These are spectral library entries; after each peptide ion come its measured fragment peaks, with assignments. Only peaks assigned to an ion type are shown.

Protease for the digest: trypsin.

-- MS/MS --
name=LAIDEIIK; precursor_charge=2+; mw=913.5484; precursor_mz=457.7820
m/z  intensidade  atribuição
801.471  1000  y7
730.435  917  y6
157.132  820  a2
617.350  500  y5
185.132  424  b2
260.194  309  y2
147.113  269  y1
471.246  248  internal-IDEI
429.195  225  internal-AIDE
542.281  187  b5
502.325  169  y4
373.278  103  y3
Confidence: 0.98

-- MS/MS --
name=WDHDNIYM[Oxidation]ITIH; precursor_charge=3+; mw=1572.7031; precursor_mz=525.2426
m/z  intensidade  atribuição
136.075  1000  immonium Y
156.079  748  y1
668.241  368  b5
781.326  365  b6
110.071  319  immonium H
651.214  213  b5-NH3
630.327  209  y5
483.290  207  y4
269.158  180  y2
159.090  177  immonium W
370.209  172  y3
764.298  123  b6-NH3
729.395  119  y6-CH4SO
566.326  118  y5-CH4SO
753.332  96  a6
554.200  86  b4
793.390  85  y6
944.379  60  b7
367.134  57  internal-HDN
927.369  43  b7-NH3
Confidence: 0.99